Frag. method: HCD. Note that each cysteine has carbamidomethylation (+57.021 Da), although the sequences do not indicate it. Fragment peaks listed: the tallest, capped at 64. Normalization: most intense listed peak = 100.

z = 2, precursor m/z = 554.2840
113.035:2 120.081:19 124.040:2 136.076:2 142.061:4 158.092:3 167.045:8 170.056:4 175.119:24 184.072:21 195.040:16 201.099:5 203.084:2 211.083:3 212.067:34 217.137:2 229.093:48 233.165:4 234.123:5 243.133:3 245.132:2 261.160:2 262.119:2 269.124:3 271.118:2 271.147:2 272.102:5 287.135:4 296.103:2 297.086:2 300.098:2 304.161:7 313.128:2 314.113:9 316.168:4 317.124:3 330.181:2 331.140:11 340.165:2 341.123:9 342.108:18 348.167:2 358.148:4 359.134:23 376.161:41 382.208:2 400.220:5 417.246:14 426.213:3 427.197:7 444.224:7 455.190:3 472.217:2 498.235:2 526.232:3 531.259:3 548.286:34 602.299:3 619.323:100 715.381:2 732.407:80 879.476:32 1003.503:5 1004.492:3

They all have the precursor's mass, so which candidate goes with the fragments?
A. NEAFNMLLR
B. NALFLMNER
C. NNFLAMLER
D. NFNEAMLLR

Answer: C (NNFLAMLER).

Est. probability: 0.99
Labelled peaks: y1 175.119, y2 304.161, y3 417.246, y4 548.286, y5 619.323, y6 732.407, y7 879.476, b2 229.093, b3 376.161, y1-NH3 158.092, y2-NH3 287.135, y3-NH3 400.220, y4-NH3 531.259, y5-NH3 602.299, y6-NH3 715.381, b2-H2O 211.083, b2-NH3 212.067, b3-H2O 358.148, b3-NH3 359.134, b4-NH3 472.217, a2 201.099, a3 348.167, internal AM 203.084, internal ML-CO 217.137, internal FL-CO 233.165, internal NF-CO 234.123, internal LE 243.133, internal ML 245.132, internal FL 261.160, internal NF 262.119, internal LAM 316.168, immonium F 120.081